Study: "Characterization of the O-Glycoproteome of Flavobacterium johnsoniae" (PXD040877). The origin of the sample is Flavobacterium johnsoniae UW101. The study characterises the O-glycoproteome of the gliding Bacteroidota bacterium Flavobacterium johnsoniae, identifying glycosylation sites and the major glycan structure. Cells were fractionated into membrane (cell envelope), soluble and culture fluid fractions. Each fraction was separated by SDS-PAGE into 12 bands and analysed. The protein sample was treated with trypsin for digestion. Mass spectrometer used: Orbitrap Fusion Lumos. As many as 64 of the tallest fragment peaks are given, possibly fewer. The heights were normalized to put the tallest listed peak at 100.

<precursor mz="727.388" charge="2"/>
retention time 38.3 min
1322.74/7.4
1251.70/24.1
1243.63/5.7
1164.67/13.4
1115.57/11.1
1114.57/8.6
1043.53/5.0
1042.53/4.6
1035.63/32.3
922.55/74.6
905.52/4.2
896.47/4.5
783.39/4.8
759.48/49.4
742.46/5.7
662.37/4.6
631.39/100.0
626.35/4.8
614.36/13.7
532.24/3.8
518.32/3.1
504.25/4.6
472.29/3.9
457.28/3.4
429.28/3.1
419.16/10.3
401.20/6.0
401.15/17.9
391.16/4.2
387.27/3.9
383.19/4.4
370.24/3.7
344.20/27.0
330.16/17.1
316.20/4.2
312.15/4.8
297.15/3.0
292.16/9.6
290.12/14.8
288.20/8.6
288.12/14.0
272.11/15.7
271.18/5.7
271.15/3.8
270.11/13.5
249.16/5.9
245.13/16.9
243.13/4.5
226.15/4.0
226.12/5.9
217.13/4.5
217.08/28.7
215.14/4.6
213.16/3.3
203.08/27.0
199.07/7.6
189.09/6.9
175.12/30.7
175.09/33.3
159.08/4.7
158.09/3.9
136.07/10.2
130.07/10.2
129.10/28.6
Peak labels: {"175.12": "y(1)", "288.20": "y(2)", "387.27": "y(3)", "631.39": "y(5)", "759.48": "y(6)", "922.55": "y(7)", "1035.63": "y(8)", "518.32": "y(8)++", "1164.67": "y(9)", "1251.70": "y(10)", "626.35": "y(10)++", "1322.74": "y(11)", "203.08": "b(2)", "290.12": "b(3)", "419.16": "b(4)", "532.24": "b(5)", "158.09": "y(1)-NH3", "271.18": "y(2)-NH3", "370.24": "y(3)-NH3", "614.36": "y(5)-NH3", "742.46": "y(6)-NH3", "905.52": "y(7)-NH3", "272.11": "b(3)-H2O", "401.15": "b(4)-H2O", "175.09": "a(2)", "391.16": "a(4)", "504.25": "a(5)", "159.08": "int(AS)", "189.09": "int(SE-CO)", "199.07": "int(SE-H2O)", "213.16": "int(VI)", "215.14": "int(EL-CO)", "217.08": "int(SE)", "217.13": "int(PF-CO)", "226.15": "int(KP)", "243.13": "int(EL)", "245.13": "int(PF)", "270.11": "int(ASE-H2O)", "288.12": "int(ASE)", "292.16": "int(YK)", "312.15": "int(SEL-H2O)", "330.16": "int(SEL)", "344.20": "int(PFV)", "401.20": "int(ASEL)", "457.28": "int(PFVI)", "472.29": "int(KPFV)", "136.07": "immonium Y"}
Top hit: MASELYKPFVIR
ID confidence: fairly high, 90%
Theoretical neutral mass: 1452.7799 Da | Matched intensity: 86% | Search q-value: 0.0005 | From protein: DNA-directed RNA polymerase subunit beta' (rpoC, A5FIJ4) | Residues: 393-404 | Species: Flavobacterium johnsoniae | Precursor neutral mass: 1452.761 Da | Cleavage: one end was not made by the enzyme | Order not shown by the fragments: P8-F9